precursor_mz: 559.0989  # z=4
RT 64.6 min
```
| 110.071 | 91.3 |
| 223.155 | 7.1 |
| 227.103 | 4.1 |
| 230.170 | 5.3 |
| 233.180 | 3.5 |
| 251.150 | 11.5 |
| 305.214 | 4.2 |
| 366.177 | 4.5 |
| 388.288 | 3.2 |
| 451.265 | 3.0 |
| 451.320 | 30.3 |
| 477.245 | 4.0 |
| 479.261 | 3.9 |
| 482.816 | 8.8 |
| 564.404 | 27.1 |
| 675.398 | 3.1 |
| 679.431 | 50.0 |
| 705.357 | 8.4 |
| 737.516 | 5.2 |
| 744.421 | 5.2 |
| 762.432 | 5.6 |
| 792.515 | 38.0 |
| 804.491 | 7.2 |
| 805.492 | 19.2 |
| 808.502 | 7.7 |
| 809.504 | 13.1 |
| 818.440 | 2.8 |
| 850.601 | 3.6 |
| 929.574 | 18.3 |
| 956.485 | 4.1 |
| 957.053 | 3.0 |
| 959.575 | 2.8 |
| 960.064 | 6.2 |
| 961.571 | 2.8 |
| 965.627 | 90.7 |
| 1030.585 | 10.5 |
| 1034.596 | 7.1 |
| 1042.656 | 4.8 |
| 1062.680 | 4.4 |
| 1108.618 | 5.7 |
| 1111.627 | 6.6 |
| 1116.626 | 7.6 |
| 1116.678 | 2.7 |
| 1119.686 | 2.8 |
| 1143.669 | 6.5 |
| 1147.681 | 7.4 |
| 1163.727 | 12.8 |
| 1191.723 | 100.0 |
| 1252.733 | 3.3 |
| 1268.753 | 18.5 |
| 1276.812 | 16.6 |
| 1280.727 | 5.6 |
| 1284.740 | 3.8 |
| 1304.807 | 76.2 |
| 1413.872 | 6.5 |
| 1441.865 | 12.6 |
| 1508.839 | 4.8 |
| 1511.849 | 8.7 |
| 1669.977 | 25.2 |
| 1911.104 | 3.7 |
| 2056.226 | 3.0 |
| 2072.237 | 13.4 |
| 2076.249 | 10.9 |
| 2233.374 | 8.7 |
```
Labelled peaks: [(110.071, "H immonium"), (223.155, "internal-LH-CO"), (227.103, "internal-PE"), (251.150, "internal-LH"), (305.214, "tag ion"), (366.177, "internal-HLD"), (451.320, "y1"), (477.245, "internal-PELH"), (479.261, "internal-LHLD"), (564.404, "y2"), (679.431, "y3"), (705.357, "internal-PELHLD"), (737.516, "b1"), (792.515, "y4"), (850.601, "b2"), (929.574, "y5"), (965.627, "b3"), (1042.656, "y6"), (1062.680, "b4"), (1163.727, "a5"), (1191.723, "b5"), (1268.753, "y8"), (1276.812, "a6"), (1304.807, "b6"), (1413.872, "a7"), (1441.865, "b7"), (1669.977, "b9"), (2233.374, "parent")]
Possible identities:
1) [TMTpro]-K[TMTpro]LDPELHLDIK[TMTpro] (99%)
PTMs: a TMTpro tag on the N-terminus, a TMTpro tag on K1 and a TMTpro tag on K11
Share of listed intensity explained: 76%
Precursor neutral mass: 2232.366 Da
Order not fixed by the main ion series: none

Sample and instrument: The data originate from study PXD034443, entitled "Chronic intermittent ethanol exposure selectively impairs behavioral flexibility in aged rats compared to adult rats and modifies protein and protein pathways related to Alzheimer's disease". This sample is of Rattus norvegicus origin. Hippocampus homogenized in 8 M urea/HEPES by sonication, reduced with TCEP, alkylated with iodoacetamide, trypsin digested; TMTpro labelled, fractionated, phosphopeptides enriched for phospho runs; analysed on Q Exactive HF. The sample was digested using trypsin. Instrument of acquisition: Q Exactive HF.